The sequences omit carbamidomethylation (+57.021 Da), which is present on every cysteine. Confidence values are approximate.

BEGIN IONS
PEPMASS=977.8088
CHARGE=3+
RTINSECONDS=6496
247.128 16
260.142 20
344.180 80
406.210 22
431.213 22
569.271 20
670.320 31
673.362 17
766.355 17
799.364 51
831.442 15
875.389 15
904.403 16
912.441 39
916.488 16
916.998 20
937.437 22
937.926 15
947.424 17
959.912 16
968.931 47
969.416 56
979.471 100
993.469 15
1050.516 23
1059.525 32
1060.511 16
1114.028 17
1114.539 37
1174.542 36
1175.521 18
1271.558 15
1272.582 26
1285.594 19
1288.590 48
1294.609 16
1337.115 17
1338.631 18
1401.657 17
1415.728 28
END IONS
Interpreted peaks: 406.210 -> y3; 1288.590 -> y23++; 344.180 -> y6-NH3++
Best hit: LLELNVSYCEEADGEITPPPANLMQK - 50% / VKPWGQTVAYVADPDGHYIEICSPVE picked at isotope +1 - 15%
Measured neutral mass: 2930.405 Da
Probably mixed in: MKPLPHEVTGPDNDLNDFIETYMQK, charge 3, m/z 978.13; its peaks: 260.142 -> b2; 569.271 -> y4; 670.320 -> y5; 799.364 -> y6; 1059.525 -> y8; 1174.542 -> y9

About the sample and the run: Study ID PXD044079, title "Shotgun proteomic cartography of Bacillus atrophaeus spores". The material is from Bacillus atrophaeus ATCC 9372. Spore proteins briefly migrated on SDS-PAGE, excised as a single band, trypsin digested, and analysed by LC-MS/MS on a Q Exactive HF. Experimental condition: strain: ATCC 9372; material: spores; extract: SDS-PAGE single band, trypsin digest. Proteins were proteolysed with trypsin. Recorded on Q Exactive HF.